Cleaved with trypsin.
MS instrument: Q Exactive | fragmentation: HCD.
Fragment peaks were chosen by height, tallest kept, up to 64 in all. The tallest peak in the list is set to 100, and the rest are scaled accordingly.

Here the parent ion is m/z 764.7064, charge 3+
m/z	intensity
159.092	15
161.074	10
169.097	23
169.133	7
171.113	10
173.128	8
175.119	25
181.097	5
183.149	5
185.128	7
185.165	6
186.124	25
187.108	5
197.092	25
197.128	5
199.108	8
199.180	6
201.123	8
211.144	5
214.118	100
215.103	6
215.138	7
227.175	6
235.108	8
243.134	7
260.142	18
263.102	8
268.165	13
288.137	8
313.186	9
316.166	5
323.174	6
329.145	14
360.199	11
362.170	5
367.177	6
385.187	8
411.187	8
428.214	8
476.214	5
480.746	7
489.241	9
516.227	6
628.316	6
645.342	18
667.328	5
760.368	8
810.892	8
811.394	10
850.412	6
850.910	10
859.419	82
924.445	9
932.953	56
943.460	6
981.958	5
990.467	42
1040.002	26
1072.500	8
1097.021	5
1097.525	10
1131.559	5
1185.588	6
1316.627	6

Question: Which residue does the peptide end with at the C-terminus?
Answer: R, arginine.

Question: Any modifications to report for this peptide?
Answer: Nope.

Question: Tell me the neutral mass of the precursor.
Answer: 2291.097 Da, i.e. (m/z − 1.00728) × 3.

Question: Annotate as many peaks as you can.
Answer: 175.119 is y1 +R, 360.199 is y3 +AN, 489.241 is y4 +E, 645.342 is y5 +R, 323.174 is y5^2, 760.368 is y6 +D, 480.746 is y8^2 +SL, 667.328 is y11^2 +MIE, 810.892 is y13^2 +TW, 859.419 is y14^2 +P, 932.953 is y15^2 +F, 990.467 is y16^2 +D, 1040.002 is y17^2 +V, 1097.021 is y18^2 +N, 214.118 is b2 +VN, 313.186 is b3 +V, 428.214 is b4 +D, 628.316 is y5-NH3, 943.460 is y8-NH3, 1316.627 is y11-NH3, 850.412 is y14-H2O^2, 850.910 is y14-NH3^2, 924.445 is y15-NH3^2, 981.958 is y16-NH3^2, 197.092 is b2-NH3, 411.187 is b4-NH3, 1072.500 is b9-H2O, 186.124 is a2, 171.113 is int PT-CO, 173.128 is int SL-CO, 181.097 is int PT-H2O, 187.108 is int VD-CO, 199.108 is int PT, 201.123 is int SL, 215.103 is int VD, 215.138 is int IE-CO, 235.108 is int DF-CO, 243.134 is int IE, 263.102 is int DF, 329.145 is int NVD, 362.170 is int VDF, 367.177 is int PTW-H2O, 385.187 is int PTW, 476.214 is int NVDF, 516.227 is int PTWM, 159.092 is immonium W, 811.394 is y13^2 13C, 1097.525 is y18^2 13C

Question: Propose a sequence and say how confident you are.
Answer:
1. VNVDFPTWMIESLDREANR (prob. 0.99)